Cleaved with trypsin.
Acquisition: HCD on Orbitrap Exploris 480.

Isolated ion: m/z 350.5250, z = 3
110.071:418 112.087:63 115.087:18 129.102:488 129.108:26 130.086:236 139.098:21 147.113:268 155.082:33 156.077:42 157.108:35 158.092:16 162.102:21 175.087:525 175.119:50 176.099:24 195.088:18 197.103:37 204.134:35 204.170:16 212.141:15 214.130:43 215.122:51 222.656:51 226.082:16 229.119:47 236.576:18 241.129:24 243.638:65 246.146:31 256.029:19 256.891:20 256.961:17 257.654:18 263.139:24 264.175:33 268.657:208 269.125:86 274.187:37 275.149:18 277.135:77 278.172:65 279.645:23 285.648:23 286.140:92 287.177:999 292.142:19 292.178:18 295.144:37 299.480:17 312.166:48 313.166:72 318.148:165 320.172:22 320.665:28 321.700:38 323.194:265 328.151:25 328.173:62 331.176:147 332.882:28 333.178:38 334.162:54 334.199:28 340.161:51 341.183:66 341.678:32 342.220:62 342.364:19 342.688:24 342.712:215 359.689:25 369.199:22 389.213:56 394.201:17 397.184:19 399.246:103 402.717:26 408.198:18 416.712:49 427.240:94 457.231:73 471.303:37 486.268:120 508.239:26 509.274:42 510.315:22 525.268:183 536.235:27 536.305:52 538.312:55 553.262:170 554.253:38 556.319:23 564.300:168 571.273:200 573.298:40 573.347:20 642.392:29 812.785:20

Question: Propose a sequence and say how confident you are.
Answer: GRNVHPGNAK
ID confidence: very strong, 99%

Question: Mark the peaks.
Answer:
y1-H2O: 129.10
immonium H: 110.07
y1: 147.11
y1-NH3: 130.09
b5: 564.30
b6^2: 331.18
y5: 486.27
a4: 399.25
b4: 427.24
internal PGN: 269.13
y5^2: 243.64
immonium R-NH3: 112.09
b3: 328.17
y4: 389.21
a5: 536.31
internal PGNA: 340.16
b8^2: 416.71
y6^2: 312.17
b2: 214.13
b3-NH3^2: 156.08
b2-NH3: 197.10
b7^2: 359.69
internal HPG: 292.14
b8-NH3^2: 408.20